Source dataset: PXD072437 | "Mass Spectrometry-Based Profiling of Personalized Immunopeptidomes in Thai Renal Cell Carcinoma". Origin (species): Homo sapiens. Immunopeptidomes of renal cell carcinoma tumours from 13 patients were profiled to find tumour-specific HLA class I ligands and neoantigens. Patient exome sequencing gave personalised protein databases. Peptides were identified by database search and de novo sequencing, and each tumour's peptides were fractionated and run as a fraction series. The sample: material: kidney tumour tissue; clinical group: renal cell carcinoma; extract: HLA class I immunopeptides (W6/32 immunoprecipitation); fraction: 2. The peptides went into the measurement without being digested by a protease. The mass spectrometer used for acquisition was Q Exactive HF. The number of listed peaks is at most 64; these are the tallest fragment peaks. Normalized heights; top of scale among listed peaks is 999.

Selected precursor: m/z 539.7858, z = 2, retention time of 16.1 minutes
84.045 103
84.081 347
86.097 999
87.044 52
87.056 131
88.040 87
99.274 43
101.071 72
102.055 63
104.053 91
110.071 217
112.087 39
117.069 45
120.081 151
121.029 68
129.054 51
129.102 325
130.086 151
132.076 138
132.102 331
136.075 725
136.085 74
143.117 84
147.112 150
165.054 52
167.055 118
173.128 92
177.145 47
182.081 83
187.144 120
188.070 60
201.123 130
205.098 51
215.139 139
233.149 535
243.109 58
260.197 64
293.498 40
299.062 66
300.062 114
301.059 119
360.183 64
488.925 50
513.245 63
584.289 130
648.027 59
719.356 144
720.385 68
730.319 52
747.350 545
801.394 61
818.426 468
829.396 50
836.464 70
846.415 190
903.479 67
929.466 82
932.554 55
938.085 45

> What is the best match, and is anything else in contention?
NQNRAYVTL [firm, 99%]

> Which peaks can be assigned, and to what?
imm. Q-NH3 (84.045), imm. L/I (86.097), a1 (87.056), imm. Q (101.071), imm. R-NH3 (112.087), y1 (132.102), imm. Y (136.075), int VT-CO (173.128), int VT (201.123), y2-H2O (215.139), y2 (233.149), b2 (243.109), b4 (513.245), b5 (584.289), a6 (719.356), b6-NH3 (730.319), b6 (747.350), a7 (818.426), b7-NH3 (829.396), y7 (836.464), b7 (846.415), b8-H2O (929.466)

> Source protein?
E3 SUMO-protein ligase ZBED1 (ZBED1, O96006), residues 205 to 213.